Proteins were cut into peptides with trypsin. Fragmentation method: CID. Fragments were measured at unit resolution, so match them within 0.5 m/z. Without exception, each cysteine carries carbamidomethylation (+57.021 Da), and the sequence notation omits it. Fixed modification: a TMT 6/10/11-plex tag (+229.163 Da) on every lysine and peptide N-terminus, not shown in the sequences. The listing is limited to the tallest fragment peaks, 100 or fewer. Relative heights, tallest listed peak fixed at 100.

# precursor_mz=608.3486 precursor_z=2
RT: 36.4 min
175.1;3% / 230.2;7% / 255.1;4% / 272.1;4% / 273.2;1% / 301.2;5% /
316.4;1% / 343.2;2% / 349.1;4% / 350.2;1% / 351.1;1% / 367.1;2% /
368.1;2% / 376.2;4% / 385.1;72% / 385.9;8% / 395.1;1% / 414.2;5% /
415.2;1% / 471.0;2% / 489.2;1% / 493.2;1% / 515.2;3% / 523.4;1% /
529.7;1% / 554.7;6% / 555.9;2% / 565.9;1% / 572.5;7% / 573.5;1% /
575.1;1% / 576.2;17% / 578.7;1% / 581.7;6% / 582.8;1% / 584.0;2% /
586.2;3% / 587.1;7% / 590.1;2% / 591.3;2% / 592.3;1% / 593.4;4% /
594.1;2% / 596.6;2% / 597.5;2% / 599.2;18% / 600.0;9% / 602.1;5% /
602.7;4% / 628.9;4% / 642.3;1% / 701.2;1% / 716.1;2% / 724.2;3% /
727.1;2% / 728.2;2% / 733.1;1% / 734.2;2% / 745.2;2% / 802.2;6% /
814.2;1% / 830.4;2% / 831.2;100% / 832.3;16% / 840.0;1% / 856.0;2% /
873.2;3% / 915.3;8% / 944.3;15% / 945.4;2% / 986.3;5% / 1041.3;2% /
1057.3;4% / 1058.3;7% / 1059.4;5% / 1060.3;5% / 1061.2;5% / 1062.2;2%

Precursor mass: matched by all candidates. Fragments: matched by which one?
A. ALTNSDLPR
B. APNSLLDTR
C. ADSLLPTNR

A: ALTNSDLPR. The b and y ion matches total 16 for A, 5 for B and 5 for C.

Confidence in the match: 0.99
Assigned peaks: 831.2 b6, 385.1 y3, 599.2 prec-18^2, 832.3 b6 13C, 944.3 b7, 915.3 y8, 385.9 y3 13C, 587.1 y5, 802.2 y7, 301.2 b1, 414.2 b2, 255.1 y2-17, 272.1 y2, 175.1 y1, 515.2 b3, 945.4 b7 13C, 415.2 b2 13C